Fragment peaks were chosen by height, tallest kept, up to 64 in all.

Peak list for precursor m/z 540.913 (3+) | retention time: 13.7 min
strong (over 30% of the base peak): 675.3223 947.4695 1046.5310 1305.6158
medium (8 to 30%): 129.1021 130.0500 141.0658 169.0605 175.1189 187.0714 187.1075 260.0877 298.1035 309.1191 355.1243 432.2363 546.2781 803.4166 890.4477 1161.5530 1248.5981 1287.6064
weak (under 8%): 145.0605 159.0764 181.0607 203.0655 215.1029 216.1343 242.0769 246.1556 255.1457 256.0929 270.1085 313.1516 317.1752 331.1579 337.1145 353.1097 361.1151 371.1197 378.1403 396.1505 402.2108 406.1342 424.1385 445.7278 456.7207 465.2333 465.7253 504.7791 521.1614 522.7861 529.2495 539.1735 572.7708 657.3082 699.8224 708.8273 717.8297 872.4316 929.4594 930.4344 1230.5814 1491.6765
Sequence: EGEGSDVGSKENWAR (confidence 0.99)
Calculated mass: 1619.7176 Da; Protein match: Amidohydrolase 3 domain-containing protein (SMACR_06116, A0A8S9A1Y2); Position in protein: 171-185; Measured neutral mass: 1619.717 Da; Residues the ladder does not order: none
Interpreted peaks:
947.4695: y8
675.3223: y5
1305.6158: y12
1046.5310: y9
169.0605: b2-H2O
546.2781: y4
1161.5530: y10
187.0714: b2
1248.5981: y11
803.4166: y6
890.4477: y7
298.1035: b3-H2O
175.1189: y1
260.0877: int(GSD)
1287.6064: y12-H2O
355.1243: b4-H2O
432.2363: y3
187.1075: int(DV-CO)
246.1556: y2
402.2108: y6^2
242.0769: int(GSD-H2O)
159.0764: a2
445.7278: y7^2
1491.6765: y14
465.2333: y8-H2O^2
145.0605: int(GS)
930.4344: y8-NH3
203.0655: int(SD)
708.8273: y13-H2O^2
216.1343: int(SK)
657.3082: y5-H2O
465.7253: y8-NH3^2
215.1029: int(DV)
717.8297: y13^2
1230.5814: y11-H2O
529.2495: y4-NH3
929.4594: y8-H2O
572.7708: y10-NH3^2
872.4316: y7-H2O

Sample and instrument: Source organism: Sordaria macrospora. Recorded for this sample: strain: R19027 (wild type); genotype: wild type; genome: PRJNA391581; material: mycelium; time: 7 days; medium: BMM liquid medium; method: trypsin digestion, pH 8. Enzyme: trypsin.